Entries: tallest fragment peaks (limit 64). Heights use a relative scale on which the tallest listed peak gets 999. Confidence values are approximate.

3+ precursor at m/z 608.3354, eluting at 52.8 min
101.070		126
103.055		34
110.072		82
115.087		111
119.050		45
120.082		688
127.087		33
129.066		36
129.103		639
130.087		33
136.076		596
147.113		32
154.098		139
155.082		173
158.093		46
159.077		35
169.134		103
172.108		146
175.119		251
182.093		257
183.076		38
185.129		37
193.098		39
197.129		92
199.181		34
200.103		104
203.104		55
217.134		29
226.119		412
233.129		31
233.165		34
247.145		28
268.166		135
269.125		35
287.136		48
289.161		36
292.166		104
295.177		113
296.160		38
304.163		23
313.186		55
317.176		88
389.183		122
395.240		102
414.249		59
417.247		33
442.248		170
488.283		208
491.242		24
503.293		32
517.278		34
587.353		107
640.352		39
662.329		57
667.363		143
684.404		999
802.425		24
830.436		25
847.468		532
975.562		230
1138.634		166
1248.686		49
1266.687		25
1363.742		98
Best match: QAIFPQYKYPVALER
Posterior probability: 99%
Next best: -
Molecular formula: C87H131N21O22; Monoisotopic mass: 1821.9778 Da; Intensity explained: 75%; Bond coverage: 13 of 14; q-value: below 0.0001
Peak labels:
101.070		126 a1
103.055		34 n/a
110.072		82 n/a
115.087		111 n/a
119.050		45 n/a
120.082		688 F immonium
127.087		33 n/a
129.066		36 n/a
129.103		639 n/a
130.087		33 n/a
136.076		596 Y immonium
147.113		32 n/a
154.098		139 n/a
155.082		173 n/a
158.093		46 y1-NH3
159.077		35 n/a
169.134		103 internal PV-CO
172.108		146 a2
175.119		251 y1
182.093		257 b2-H2O
183.076		38 b2-NH3
185.129		37 internal AI
193.098		39 n/a
197.129		92 internal PV
199.181		34 n/a
200.103		104 b2
203.104		55 n/a
217.134		29 n/a
226.119		412 internal PQ
233.129		31 n/a
233.165		34 n/a
247.145		28 n/a
268.166		135 internal PVA
269.125		35 n/a
287.136		48 y2-NH3
289.161		36 n/a
292.166		104 internal YK
295.177		113 b3-H2O
296.160		38 b3-NH3
304.163		23 y2
313.186		55 b3
317.176		88 n/a
389.183		122 internal PQY
395.240		102 n/a
414.249		59 n/a
417.247		33 y3
442.248		170 b4-H2O
488.283		208 y4
491.242		24 n/a
503.293		32 n/a
517.278		34 internal PQYK
587.353		107 y5
640.352		39 n/a
662.329		57 n/a
667.363		143 b6-H2O
684.404		999 y6
802.425		24 n/a
830.436		25 y7-NH3
847.468		532 y7
975.562		230 y8
1138.634		166 y9
1248.686		49 y10-H2O
1266.687		25 y10
1363.742		98 y11

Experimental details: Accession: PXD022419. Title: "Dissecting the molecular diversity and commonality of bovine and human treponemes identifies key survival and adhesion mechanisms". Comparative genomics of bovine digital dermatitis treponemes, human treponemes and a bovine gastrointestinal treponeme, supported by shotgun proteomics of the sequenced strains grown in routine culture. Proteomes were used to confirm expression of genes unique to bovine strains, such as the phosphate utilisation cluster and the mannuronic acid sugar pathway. Conditions of this sample: material: cell pellet. Digested with trypsin. The measurements were made on Q Exactive.